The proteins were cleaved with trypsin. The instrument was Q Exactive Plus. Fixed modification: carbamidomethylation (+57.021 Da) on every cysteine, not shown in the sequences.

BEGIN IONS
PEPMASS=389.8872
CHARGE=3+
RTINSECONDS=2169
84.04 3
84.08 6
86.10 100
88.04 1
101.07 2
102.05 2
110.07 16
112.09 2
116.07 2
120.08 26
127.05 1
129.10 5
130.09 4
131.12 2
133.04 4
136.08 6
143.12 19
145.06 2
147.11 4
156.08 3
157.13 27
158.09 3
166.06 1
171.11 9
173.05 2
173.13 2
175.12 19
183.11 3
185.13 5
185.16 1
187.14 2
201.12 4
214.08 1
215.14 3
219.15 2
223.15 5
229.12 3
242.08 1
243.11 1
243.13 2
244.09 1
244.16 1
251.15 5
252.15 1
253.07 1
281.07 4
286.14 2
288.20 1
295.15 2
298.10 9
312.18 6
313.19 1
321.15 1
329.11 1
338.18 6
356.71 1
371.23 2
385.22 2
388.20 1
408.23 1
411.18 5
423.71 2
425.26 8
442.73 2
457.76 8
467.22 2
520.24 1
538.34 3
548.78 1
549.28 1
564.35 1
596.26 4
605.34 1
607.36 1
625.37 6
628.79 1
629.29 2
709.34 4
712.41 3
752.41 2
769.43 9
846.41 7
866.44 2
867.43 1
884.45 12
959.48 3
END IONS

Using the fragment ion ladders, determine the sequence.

Precursor m/z 389.8872 at 3+ works out to 1166.640 Da neutral mass.

y series, C-terminal end first, starting from the mass of water plus a proton (19.018):
y1 175.12: +156.10 = R
y2 312.18: +137.06 = H
y3 425.26: +113.08 = L/I
y4 538.34: +113.08 = L/I
y5 625.37: +87.03 = S
y6 712.41: +87.04 = S
y7 769.43: +57.02 = G
y8 884.45: +115.02 = D
From the last y ion to the whole peptide (MH+): 283.20 = a stretch of undetermined residues

The steps fix {283.20}DGSSLLHR, where a mass stands for residues that they leave open. Leu and Ile weigh the same, so both are written L.

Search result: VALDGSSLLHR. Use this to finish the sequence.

VAL weighs 283.190, for the gap of 283.20.
Total: 1166.641 Da calculated, 1166.640 Da from the precursor.

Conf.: very strong, 99%
Peak assignments:
imm. L/I: 86.10
imm. D: 88.04
imm. H: 110.07
imm. R-NH3: 112.09
int. GS-H2O: 127.05
a2: 143.12
int. GS: 145.06
int. AL-CO: 157.13
y1-NH3: 158.09
b2: 171.11
int. DG: 173.05
int. SL-CO: 173.13
y1: 175.12
int. SL-H2O: 183.11
int. AL: 185.13
int. SL: 201.12
int. LH-CO: 223.15
int. LD: 229.12
int. LH: 251.15
int. LDG: 286.14
y2-NH3: 295.15
y2: 312.18
y5²⁺: 313.19
y6²⁺: 356.71
y7²⁺: 385.22
y3-NH3: 408.23
y3: 425.26
y8²⁺: 442.73
y4: 538.34
y5: 625.37
y6: 712.41
y7-NH3: 752.41
y7: 769.43
y8-H2O: 866.44
y8-NH3: 867.43
y8: 884.45